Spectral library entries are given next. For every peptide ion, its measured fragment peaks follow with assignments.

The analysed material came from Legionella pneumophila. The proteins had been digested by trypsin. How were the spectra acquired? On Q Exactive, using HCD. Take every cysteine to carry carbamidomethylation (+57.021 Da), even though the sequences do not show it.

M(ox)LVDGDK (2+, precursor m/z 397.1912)
365.19,999 parent-CH4SO²⁺;
533.26,945 y5;
233.13,869 a2;
434.19,619 y4;
319.16,605 y3;
656.32,475;
129.10,444 y1-H2O;
147.11,427 y1;
169.13,383;
646.34,298 y6;
130.09,265 y1-NH3;
261.13,194 b2;
416.18,165 y4-H2O;
141.10,128;
360.19,128 b3;
583.27,120 b6-CH4SO;
262.14,98 y2;
510.22,97;
110.07,89;
214.52,87;
296.20,84 b3-CH4SO;
371.16,83;
328.67,80;
136.08,74;
197.13,73 b2-CH4SO;
515.24,72 y5-H2O;
302.36,69;
387.15,63 int(VDGD);
411.22,60 b4-CH4SO;
268.17,57;
251.15,57;
251.10,55;
268.20,54;
304.16,54;
388.68,51 parent-NH3²⁺;
175.12,50;
130.03,50;
543.24,48;
226.12,47;
324.65,47;
150.09,43;
638.31,40;
474.20,36;
156.08,35;
215.10,35 int(VD);
356.19,34;
301.15,34 y3-H2O;
417.16,33 y4-NH3;
601.28,31;
241.15,30;
288.08,29 int(DGD);
223.14,29;
401.21,28;
120.08,28;
244.13,28 y2-H2O;
283.14,28;
148.04,26;
528.23,26;
240.13,25;
399.15,25;
214.53,25;
166.09,25;
272.12,24 int(VDG);
124.11,24;
302.37,19;
365.21,16;
267.13,16 y5²⁺;
155.08,15;
533.28,15;
365.18,14;
353.15,14;
454.23,14;
310.65,14;
101.07,14;
213.16,14 int(LV);
695.30,13;
173.13,13;
333.66,13;
209.09,12;
533.23,12;
444.17,12;
278.19,12;
468.25,12 b5-CH4SO;
319.15,12;
178.09,12;
395.19,12;
169.13,12;
185.16,12 int(LV-CO);
102.06,12;
347.18,12;
157.10,11;
527.25,11;
129.11,11;
157.13,11;
188.11,10
Chance of being right: 99%

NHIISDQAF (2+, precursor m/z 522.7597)
166.09,999 y1;
120.08,787 imm. F;
365.19,581 b3;
252.11,393 b2;
263.11,381;
478.28,357 b4;
136.08,297;
808.39,276 b7;
680.34,270 b6;
237.12,226 y2;
697.36,203;
182.08,196;
228.13,187;
101.07,131 imm. Q;
133.06,123;
157.13,118;
215.14,118;
277.15,112;
565.31,112 b5;
243.13,109;
286.14,106;
249.16,93;
879.43,91 b8;
129.10,88;
213.62,85;
199.18,81 int(II-CO);
185.13,80;
302.37,77;
165.05,76;
129.07,71;
547.30,70 b5-H2O;
244.09,67 int(DQ);
110.07,64 imm. H;
143.12,63;
203.07,63 int(SD);
235.08,62 b2-NH3;
171.11,59;
175.12,55;
295.16,51;
861.50,49;
818.43,48;
331.12,47 int(SDQ);
791.37,46 b7-NH3;
662.32,46 b6-H2O;
201.12,45 int(IS);
197.13,45;
245.19,45;
348.17,43 b3-NH3;
461.25,42 b4-NH3;
247.13,42;
504.27,42;
357.18,40;
329.18,40;
261.07,40;
759.40,38;
233.16,38;
281.15,37;
780.40,37 a7;
283.13,37;
269.12,36;
392.23,36;
340.67,35 b6²⁺;
862.40,35 b8-NH3;
766.35,34;
166.05,33;
147.11,32;
602.26,32;
187.07,32;
347.18,32 b3-H2O;
199.11,31;
225.64,30;
220.09,29;
663.31,29 b6-NH3;
695.31,29;
227.18,29 int(II);
225.12,28;
336.22,28;
313.11,28 int(SDQ-H2O);
872.48,27;
341.22,27;
932.54,26;
159.08,26;
242.15,25;
130.09,25;
132.10,25;
187.14,24;
374.15,24;
278.10,23;
213.63,23;
331.67,23 b6-H2O²⁺;
313.22,23;
195.08,23;
155.08,23;
191.12,22;
213.63,22;
338.15,22;
239.64,22 b4²⁺;
851.44,22 a8;
183.11,21 int(IS-H2O);
212.10,21
Chance of being right: 99%

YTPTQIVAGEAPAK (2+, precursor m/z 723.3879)
742.41,999 y8;
643.34,691 y7;
327.17,612 int(PTQ);
315.20,607 y3;
855.50,599 y9;
237.12,558 a2;
572.31,492 y6;
1181.66,472 y12;
192.10,400;
309.16,398 int(PTQ-H2O);
591.33,394 y12²⁺;
523.26,363;
440.25,345 int(PTQI);
386.24,340 y4;
983.55,330 y10;
199.11,322 int(TP);
171.11,270 int(VA);
1084.60,262 y11;
138.06,241;
265.12,227 b2;
136.08,225 imm. Y;
539.32,151 int(PTQIV);
522.26,147;
358.16,140;
376.17,136;
412.26,136 int(QIVA);
302.36,123;
966.53,122 y10-NH3;
212.51,112;
181.10,111 int(TP-H2O);
230.11,108 int(TQ);
610.36,106 int(PTQIVA);
341.18,106;
147.11,103 y1;
319.14,99;
867.46,96;
514.28,92;
101.07,90 imm. Q;
1094.59,90;
428.21,78 int(TPTQ);
524.29,74;
270.15,72;
242.15,70 int(QI);
541.30,69;
376.16,67;
483.28,64 y10-H2O²⁺;
252.13,64;
129.10,63 y1-H2O;
452.25,63;
126.06,59;
212.51,59;
796.42,58;
542.27,58;
435.24,55;
169.10,55 int(AP);
110.07,52;
110.06,51;
316.15,46;
240.10,46 int(AGE-H2O);
523.29,46;
511.32,46;
297.19,44 y3-H2O;
212.52,43;
212.53,43;
204.09,41;
686.35,40 b6-H2O;
489.25,40;
353.18,39;
505.25,39;
434.24,39;
343.20,38 int(TQI);
641.85,38 y13²⁺;
582.33,38 y12-H2O²⁺;
152.07,38;
159.11,37;
168.07,36;
218.15,36 y2;
345.14,35;
258.11,35 int(AGE);
395.23,35;
182.08,34;
329.15,34 int(AGEA);
212.53,34;
177.10,34;
471.27,33;
497.27,33 y5-H2O;
214.16,32 int(QI-CO);
187.11,32;
202.09,32;
591.28,31 b5;
334.16,30;
715.32,30;
573.27,29 b5-H2O;
195.09,29;
1163.65,28 y12-H2O;
258.15,28;
130.09,28 y1-NH3;
514.31,28;
341.22,27 int(QIV);
324.19,27
Chance of being right: 99%

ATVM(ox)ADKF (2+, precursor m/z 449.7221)
627.28,999 y5;
129.10,798;
145.10,648 a2;
166.09,635 y1;
120.08,558 imm. F;
173.09,558 b2;
726.35,514 y6;
251.10,479;
155.08,437 b2-H2O;
294.18,435 y2;
480.25,407 y4;
173.13,379 int(TV-CO);
254.15,375 b3-H2O;
127.09,364;
136.08,351;
100.08,321;
563.28,314 y5-CH4SO;
619.33,307;
302.36,229;
662.35,220 y6-CH4SO;
363.68,208 y6²⁺;
226.12,204;
334.11,197 int(M(ox)AD);
409.21,195 y3;
219.08,190 int(M(ox)A);
486.29,189;
247.11,181 int(VM(ox));
147.11,178;
246.16,168;
618.32,168;
244.13,167 int(DK);
183.11,158 int(TV-H2O);
274.12,157;
201.12,152 int(TV);
331.68,148 y6-CH4SO²⁺;
358.14,140;
573.33,137;
315.17,129 int(ADK);
433.18,118 int(VM(ox)AD);
297.16,113;
183.15,110;
175.12,107;
276.16,106;
110.07,105;
389.25,102;
827.40,93 y7;
230.08,92;
110.06,91;
258.15,89;
837.38,87;
419.20,86 b4;
130.09,86;
211.11,83;
401.19,83 b4-H2O;
462.20,82 int(M(ox)ADK);
318.15,78 int(VM(ox)A);
182.08,75;
215.14,74;
226.16,71;
760.36,69;
505.28,66;
102.06,65;
243.65,65;
490.23,62 b5;
763.40,61 y7-CH4SO;
272.16,61 b3;
504.28,60;
561.27,60;
302.11,59;
462.24,59 y4-H2O;
243.13,58;
101.07,58;
603.31,57;
440.72,56 parent-H2O²⁺;
609.27,55 y5-H2O;
282.15,54 y5-CH4SO²⁺;
602.30,54;
523.25,52;
209.13,52;
314.14,52 y5²⁺;
284.10,52;
587.25,51 b6-H2O;
267.12,50;
280.17,50;
340.19,49;
601.29,46;
348.16,46 int(TVM(ox));
155.12,45;
240.13,45;
157.10,42;
205.10,41;
708.34,40 y6-H2O;
773.38,40;
268.17,39;
197.13,39;
211.14,39;
369.18,38;
444.19,38;
579.28,38;
765.36,38
Chance of being right: 99%

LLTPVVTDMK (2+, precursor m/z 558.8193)
166.09,999;
120.08,957;
191.12,753;
339.14,635;
199.18,546 a2;
789.42,507 y7;
227.18,483 b2;
338.13,352;
278.15,321 y2;
487.21,311;
321.13,300;
274.12,300;
145.06,275;
173.06,271;
219.11,245;
320.12,227;
302.37,220;
890.47,219 y8;
593.30,202 y5;
127.05,169;
395.21,154 y7²⁺;
223.11,152;
185.13,145;
494.23,132 y4;
692.37,127 y6;
512.27,118 int(PVVTD);
197.13,108;
328.22,102 b3;
221.13,101;
147.11,99 y1;
705.36,93;
157.13,83;
292.13,80;
469.20,79;
168.09,79;
129.10,77 y1-H2O;
818.44,76;
215.14,75;
486.21,73;
298.21,70;
302.11,67;
704.36,66;
423.19,66;
393.17,62;
229.15,61;
595.31,60;
169.13,59;
365.17,59;
613.32,57;
436.73,56 y8-H2O²⁺;
263.10,53;
298.18,51 int(TPV);
540.24,49;
175.06,47;
221.09,45;
296.20,44 int(PVV);
147.07,43;
249.12,43;
280.17,42 int(TPV-H2O);
392.16,42;
199.11,42;
171.11,42;
245.10,42;
181.10,41;
393.18,40 y3;
191.07,38;
931.53,38;
867.41,36;
306.14,36;
817.44,34;
428.14,33;
201.12,33;
846.44,33;
494.26,31;
445.74,31 y8²⁺;
318.09,30;
136.08,30;
485.20,29;
275.10,29;
216.10,28;
643.31,28 int(PVVTDM);
243.13,27;
192.12,27;
244.09,19;
872.45,18 y8-H2O;
177.10,18;
583.35,18;
397.24,18 int(TPVV);
159.09,17;
364.17,17;
127.09,17;
705.28,17;
497.19,16;
167.08,16;
193.07,16;
493.27,16 y9-H2O²⁺;
379.23,16;
203.08,16;
101.07,15;
260.14,15 y2-H2O
Chance of being right: 99%